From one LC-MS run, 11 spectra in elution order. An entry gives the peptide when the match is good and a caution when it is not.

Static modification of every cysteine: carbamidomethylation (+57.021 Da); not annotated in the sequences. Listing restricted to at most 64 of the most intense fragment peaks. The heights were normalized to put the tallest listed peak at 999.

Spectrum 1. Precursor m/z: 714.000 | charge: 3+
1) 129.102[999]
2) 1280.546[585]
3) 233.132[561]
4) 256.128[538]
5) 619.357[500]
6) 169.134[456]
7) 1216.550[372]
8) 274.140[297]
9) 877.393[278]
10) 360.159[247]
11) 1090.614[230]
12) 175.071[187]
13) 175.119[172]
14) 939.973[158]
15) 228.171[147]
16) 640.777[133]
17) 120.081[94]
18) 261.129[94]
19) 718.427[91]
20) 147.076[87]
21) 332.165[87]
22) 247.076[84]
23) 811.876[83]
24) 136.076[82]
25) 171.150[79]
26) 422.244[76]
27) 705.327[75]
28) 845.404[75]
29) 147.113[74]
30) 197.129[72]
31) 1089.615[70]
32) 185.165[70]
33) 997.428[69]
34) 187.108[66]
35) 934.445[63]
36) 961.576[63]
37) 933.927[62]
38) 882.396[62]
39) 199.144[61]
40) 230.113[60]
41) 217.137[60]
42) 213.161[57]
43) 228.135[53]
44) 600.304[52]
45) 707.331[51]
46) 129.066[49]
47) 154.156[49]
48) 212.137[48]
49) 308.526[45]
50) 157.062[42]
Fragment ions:
129.10  y1-H2O
147.08  a2
147.11  y1
157.06  b2-H2O
175.07  b2
256.13  b3-H2O
274.14  b3
360.16  internal-LMD
422.24  y3
640.78  y10^2
811.88  y13^2
877.39  y14^2
882.40  y7
933.93  y15^2
1216.55  y10-CH4SO
1280.55  y10
Proposed peptides:
* SSVLMDVKPWDDETDM(ox)KK	0.99
Cleavages seen: 8 of 17

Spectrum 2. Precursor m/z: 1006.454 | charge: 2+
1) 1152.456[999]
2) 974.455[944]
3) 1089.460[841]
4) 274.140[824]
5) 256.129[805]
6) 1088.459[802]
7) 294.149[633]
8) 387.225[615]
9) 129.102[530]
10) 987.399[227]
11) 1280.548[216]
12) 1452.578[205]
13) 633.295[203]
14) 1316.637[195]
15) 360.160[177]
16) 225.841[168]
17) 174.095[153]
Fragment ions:
129.10  y1-H2O
256.13  b3-H2O
274.14  b3
294.15  y2
360.16  internal-LMD
387.23  b4
633.30  b6
974.46  precursor-CH4SO^2
1088.46  y9-CH4SO
1089.46  y9-CH4SO iso1
1152.46  y9
1280.55  y10
Proposed peptides:
* SSVLMDVKPWDDETDM(ox)K	0.90
Cleavages seen: 6 of 16

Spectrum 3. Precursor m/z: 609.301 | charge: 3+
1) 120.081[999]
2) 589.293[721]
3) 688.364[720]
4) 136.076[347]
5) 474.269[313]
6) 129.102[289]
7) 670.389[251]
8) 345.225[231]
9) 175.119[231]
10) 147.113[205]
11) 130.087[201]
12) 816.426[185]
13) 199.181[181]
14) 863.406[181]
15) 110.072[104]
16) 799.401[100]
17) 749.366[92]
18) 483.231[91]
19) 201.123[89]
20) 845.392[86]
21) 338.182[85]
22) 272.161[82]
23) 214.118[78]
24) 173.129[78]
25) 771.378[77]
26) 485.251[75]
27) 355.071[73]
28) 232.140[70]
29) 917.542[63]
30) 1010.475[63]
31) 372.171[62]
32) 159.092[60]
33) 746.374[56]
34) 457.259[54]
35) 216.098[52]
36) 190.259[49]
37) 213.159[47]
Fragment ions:
110.07  imm H
120.08  imm F
136.08  imm Y
173.13  a2
175.12  y1
201.12  b2
216.10  internal-TN
232.14  y2
338.18  b3
345.23  y3
457.26  a4
474.27  y4
485.25  b4
589.29  y5
688.36  y6
749.37  b6
799.40  y7-NH3
816.43  y7
845.39  b7-H2O
863.41  b7
1010.48  b8
Proposed peptides:
* ISHFYTNFQVDEIGR	0.99
Cleavages seen: 12 of 14

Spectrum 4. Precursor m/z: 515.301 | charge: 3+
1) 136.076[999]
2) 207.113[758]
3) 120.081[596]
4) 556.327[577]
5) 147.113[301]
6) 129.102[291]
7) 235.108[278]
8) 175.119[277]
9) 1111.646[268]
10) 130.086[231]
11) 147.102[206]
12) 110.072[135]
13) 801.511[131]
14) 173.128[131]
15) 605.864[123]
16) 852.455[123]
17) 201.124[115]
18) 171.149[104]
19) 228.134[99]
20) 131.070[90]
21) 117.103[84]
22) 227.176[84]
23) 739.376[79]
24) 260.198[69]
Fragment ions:
129.10  y1-H2O
130.09  y1-NH3
136.08  imm Y
147.11  y1
207.11  a2
227.18  internal-LL
235.11  b2
260.20  y2
556.33  y9^2
605.86  y10^2
739.38  internal-PQRVEE
1111.65  y9
Proposed peptides:
* AYVVPQRVEELLK	0.90
Cleavages seen: 5 of 12

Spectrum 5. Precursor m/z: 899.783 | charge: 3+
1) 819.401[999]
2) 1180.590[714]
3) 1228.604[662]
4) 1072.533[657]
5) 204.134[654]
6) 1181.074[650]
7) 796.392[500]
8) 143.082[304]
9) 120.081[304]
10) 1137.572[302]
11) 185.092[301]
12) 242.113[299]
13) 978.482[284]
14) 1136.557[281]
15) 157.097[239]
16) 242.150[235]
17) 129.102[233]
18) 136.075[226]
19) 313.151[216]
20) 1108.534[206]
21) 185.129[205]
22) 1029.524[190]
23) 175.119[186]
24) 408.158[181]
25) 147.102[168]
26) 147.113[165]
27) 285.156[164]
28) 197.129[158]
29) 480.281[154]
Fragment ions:
129.10  y1-H2O
136.08  imm Y
143.08  b2
147.11  y1
157.10  internal-PS-CO
185.09  internal-PS
185.13  internal-AL
197.13  internal-VP
204.13  y2
242.11  internal-PSG
242.15  b3
313.15  internal-PSGA
480.28  y4
819.40  y24^3
978.48  y18^2
1072.53  y20^2
1136.56  y22^2
1180.59  y11
1228.60  y24^2
Proposed peptides:
* AAVPSGASTGIYEALELRDGGSDYLGK	0.90
Cleavages seen: 9 of 26

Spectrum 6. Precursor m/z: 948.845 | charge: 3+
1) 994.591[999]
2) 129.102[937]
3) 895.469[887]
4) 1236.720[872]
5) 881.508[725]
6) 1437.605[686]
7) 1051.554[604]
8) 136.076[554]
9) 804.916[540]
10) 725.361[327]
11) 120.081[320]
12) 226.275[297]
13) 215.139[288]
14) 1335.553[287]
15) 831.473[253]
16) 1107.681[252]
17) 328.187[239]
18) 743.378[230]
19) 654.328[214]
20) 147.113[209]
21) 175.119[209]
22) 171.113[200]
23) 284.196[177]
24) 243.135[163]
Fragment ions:
120.08  imm F
129.10  y1-H2O
147.11  y1
171.11  b2
215.14  internal-IE-CO
243.14  internal-IE
284.20  b3
654.33  y6
725.36  y7
831.47  y9-CH4SO
881.51  b9
895.47  y9
994.59  b10
1051.55  y11
1107.68  b11
1236.72  b12
Proposed peptides:
* GLIKPGESVLIEPTSGNTGVGLAFM(ox)AAAK	0.90
Cleavages seen: 11 of 28

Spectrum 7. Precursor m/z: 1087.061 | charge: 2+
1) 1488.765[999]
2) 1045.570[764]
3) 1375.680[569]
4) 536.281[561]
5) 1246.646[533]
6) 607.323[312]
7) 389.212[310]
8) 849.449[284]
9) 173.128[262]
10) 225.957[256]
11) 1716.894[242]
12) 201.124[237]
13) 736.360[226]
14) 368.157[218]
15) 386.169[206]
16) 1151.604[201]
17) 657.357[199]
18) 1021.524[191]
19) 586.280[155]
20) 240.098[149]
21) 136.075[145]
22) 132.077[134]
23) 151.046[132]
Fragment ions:
173.13  a2
201.12  b2
368.16  internal-EQQ-H2O
386.17  internal-EQQ
389.21  y4
536.28  y5
586.28  b5
607.32  y6
657.36  internal-PVLEAF
736.36  y7
849.45  y8
1045.57  y10
1246.65  y12
1375.68  y13
1488.77  y14
Proposed peptides:
* TVEQQVLESNPVLEAFGNAK	0.99
Cleavages seen: 11 of 19

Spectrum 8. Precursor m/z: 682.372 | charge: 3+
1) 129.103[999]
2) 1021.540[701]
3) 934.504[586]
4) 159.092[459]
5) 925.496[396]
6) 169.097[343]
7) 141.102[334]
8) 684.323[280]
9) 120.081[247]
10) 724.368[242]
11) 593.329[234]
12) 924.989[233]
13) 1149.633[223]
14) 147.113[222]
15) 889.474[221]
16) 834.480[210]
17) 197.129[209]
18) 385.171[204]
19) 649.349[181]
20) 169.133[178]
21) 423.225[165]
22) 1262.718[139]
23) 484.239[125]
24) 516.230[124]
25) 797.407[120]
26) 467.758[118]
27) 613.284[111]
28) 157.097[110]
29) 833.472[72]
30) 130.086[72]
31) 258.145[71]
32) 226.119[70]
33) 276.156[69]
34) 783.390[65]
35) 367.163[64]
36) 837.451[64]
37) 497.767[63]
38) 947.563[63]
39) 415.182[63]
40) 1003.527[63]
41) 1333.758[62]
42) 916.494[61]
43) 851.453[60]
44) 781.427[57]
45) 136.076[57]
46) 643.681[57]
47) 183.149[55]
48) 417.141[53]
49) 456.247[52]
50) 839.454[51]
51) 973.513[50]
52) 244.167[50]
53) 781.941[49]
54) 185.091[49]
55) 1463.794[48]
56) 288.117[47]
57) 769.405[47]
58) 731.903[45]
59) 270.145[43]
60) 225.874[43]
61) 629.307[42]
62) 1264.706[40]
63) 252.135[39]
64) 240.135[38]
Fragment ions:
120.08  imm F
129.10  y1-H2O
130.09  y1-NH3
141.10  internal-PA-CO
147.11  y1
157.10  internal-SP-CO
169.10  internal-PA
169.13  a2
185.09  internal-SP
197.13  b2
252.14  internal-PAT-H2O
258.15  y2-H2O
270.15  internal-PAT
276.16  y2
288.12  internal-ATD
385.17  internal-PATD
415.18  internal-DVEA
423.23  y3
456.25  a5
467.76  y8^2
484.24  b5
593.33  y5
613.28  internal-PATDVE
649.35  y18^3
724.37  y6
731.90  y13^2
781.43  y14^2
783.39  b8
837.45  y7
889.47  y16^2
916.49  y8-H2O
924.99  y17^2
925.50  y17^2 iso1
934.50  y8
973.51  y18^2
1003.53  y9-H2O
1021.54  y9
1149.63  y10
1262.72  y11
1333.76  y12
Proposed peptides:
* VPATDVEALKSPLMGLFEK	0.99
Cleavages seen: 16 of 18

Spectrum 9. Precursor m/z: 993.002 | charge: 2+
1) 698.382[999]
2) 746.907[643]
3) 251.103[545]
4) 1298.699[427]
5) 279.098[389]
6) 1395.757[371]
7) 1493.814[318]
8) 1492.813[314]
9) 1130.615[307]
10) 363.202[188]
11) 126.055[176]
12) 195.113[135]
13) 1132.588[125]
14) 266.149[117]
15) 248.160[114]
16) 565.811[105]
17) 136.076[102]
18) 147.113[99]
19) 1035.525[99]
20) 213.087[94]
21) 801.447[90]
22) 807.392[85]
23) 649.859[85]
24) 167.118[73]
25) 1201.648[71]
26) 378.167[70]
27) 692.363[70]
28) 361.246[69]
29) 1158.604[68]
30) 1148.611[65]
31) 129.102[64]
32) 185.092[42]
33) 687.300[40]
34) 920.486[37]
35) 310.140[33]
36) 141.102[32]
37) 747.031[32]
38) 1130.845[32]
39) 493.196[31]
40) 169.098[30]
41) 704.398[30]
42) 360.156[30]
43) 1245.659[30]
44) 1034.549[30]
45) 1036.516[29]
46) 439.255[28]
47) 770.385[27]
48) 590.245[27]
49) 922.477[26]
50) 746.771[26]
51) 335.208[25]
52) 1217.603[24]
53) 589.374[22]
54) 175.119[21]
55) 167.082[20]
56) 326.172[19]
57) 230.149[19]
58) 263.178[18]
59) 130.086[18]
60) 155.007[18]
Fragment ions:
129.10  y1-H2O
130.09  y1-NH3
136.08  imm Y
141.10  internal-PA-CO
147.11  y1
167.12  internal-PP-CO
169.10  internal-PA
185.09  internal-DP-CO
195.11  internal-PP
213.09  internal-DP
230.15  y2-H2O
248.16  y2
251.10  a2
266.15  internal-PPA
279.10  b2
310.14  internal-DPP
360.16  b3-H2O
361.25  y3
363.20  internal-PPPA
378.17  b3
439.26  internal-PLLD
493.20  b4
565.81  y10^2
589.37  internal-PPAPLL
590.25  b5
649.86  y12^2
687.30  b6
692.36  y6
698.38  y13^2
746.91  y14^2
807.39  y7
920.49  y8
1130.62  y10
1201.65  y11
1298.70  y12
1395.76  y13
1492.81  y14
1493.81  y14 iso1
Proposed peptides:
* DYVDPPPAPLLDMAELTK	0.99
Cleavages seen: 13 of 17

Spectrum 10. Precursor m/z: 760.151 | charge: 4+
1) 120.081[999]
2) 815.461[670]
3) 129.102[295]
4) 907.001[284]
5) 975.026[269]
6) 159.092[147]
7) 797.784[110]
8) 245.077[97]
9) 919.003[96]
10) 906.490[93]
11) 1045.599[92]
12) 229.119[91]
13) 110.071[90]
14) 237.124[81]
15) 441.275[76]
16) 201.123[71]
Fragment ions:
110.07  imm H
120.08  imm F
201.12  internal-SI
229.12  internal-ID
245.08  b2
815.46  y7
906.49  y17^2
975.03  y18^2
Proposed peptides:
* EDFGSIDILVHSLANGPEVTKPLLETSR	0.60

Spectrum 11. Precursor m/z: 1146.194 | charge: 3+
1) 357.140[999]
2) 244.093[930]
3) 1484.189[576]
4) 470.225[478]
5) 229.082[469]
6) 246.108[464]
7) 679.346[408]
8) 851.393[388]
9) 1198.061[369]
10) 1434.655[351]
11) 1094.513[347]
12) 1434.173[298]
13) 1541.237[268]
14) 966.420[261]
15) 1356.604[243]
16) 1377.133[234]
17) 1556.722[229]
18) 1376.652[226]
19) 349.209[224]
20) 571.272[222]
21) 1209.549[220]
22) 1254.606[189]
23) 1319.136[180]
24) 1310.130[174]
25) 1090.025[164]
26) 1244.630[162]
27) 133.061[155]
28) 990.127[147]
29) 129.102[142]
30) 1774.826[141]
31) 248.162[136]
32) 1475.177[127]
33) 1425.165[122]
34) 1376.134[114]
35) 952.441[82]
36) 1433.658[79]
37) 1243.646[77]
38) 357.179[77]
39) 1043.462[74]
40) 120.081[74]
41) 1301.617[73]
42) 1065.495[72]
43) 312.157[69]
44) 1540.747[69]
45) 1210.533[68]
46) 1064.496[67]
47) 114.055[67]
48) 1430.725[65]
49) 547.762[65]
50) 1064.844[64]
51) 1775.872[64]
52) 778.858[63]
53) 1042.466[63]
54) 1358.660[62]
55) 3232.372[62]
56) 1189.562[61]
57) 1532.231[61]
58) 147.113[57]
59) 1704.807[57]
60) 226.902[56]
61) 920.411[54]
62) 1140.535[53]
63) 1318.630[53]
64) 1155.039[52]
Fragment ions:
114.06  b1
120.08  imm F
129.10  y1-H2O
147.11  y1
229.08  b2
244.09  internal-DQ
248.16  y2
349.21  y3
357.14  b3
357.18  internal-DQL
470.23  b4
547.76  y10^2
571.27  b5
679.35  y6
778.86  y14^2
851.39  y8
952.44  y17^2
966.42  y9
1042.47  b9
1043.46  b9 iso1
1090.03  y19^2
1094.51  y10
1198.06  y21^2
1209.55  y11
1254.61  y22^2
1310.13  y23-NH3^2
1318.63  y23^2
1356.60  y12
1376.13  y24^2
1433.66  y25^2
1475.18  y26-H2O^2
1484.19  y26^2
1556.72  y14
1774.83  y16
Proposed peptides:
* (ac)-ADQLTDDQISEFKEAFSLFDKDGDGCITTK	0.99
Cleavages seen: 22 of 29

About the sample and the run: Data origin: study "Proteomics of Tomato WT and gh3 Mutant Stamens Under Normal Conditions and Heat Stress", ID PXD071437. Derived from Solanum lycopersicum. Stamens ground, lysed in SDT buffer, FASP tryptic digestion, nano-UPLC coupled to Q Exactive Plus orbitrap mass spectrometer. Conditions of this sample: strain: Micro-Tom; material: stamens from 10 mm floral buds. Cleaved with trypsin.